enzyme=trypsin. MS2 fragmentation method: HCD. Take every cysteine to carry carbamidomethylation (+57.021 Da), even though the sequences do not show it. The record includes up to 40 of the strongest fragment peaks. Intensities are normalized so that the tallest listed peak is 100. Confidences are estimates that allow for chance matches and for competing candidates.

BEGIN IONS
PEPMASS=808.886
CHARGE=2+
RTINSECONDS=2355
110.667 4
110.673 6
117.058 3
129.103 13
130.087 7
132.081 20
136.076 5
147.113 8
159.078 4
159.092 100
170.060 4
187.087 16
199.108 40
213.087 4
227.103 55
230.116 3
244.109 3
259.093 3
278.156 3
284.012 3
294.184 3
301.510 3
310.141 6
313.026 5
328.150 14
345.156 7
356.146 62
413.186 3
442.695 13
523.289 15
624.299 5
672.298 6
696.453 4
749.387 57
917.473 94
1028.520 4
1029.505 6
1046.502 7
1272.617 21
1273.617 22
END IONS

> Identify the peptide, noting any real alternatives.
TGWPEEPAPETQFK [99%]

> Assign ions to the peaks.
| m/z | ion |
|---|---|
| 129.103 | y_1-H2O |
| 130.087 | y_1-NH3 |
| 147.113 | y_1 |
| 159.078 | b_2 |
| 159.092 | Imm-W |
| 199.108 | internal PE-CO |
| 227.103 | internal PE |
| 230.116 | internal TQ |
| 244.109 | internal GW |
| 259.093 | internal EE |
| 294.184 | y_2 |
| 310.141 | internal PET-H2O |
| 328.150 | internal PET |
| 345.156 | b_3 |
| 356.146 | internal PEE |
| 413.186 | internal WPE |
| 523.289 | y_4 |
| 624.299 | internal PAPETQ |
| 749.387 | y_6 |
| 917.473 | y_8 |
| 1028.520 | y_9-H2O |
| 1029.505 | y_9-NH3 |
| 1046.502 | y_9 |
| 1272.617 | y_11 |
| 1273.617 | y_11 isotope |

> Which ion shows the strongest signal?
For m/z 159.092, the assignment is Imm-W: the immonium ion of tryptophan.

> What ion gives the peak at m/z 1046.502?
m/z 1046.502 corresponds to y_9, i.e. the last 9 residues (EPAPETQFK), charge 1+.

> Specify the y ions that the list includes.
y1, y2, y4, y6, y8, y9 and y11.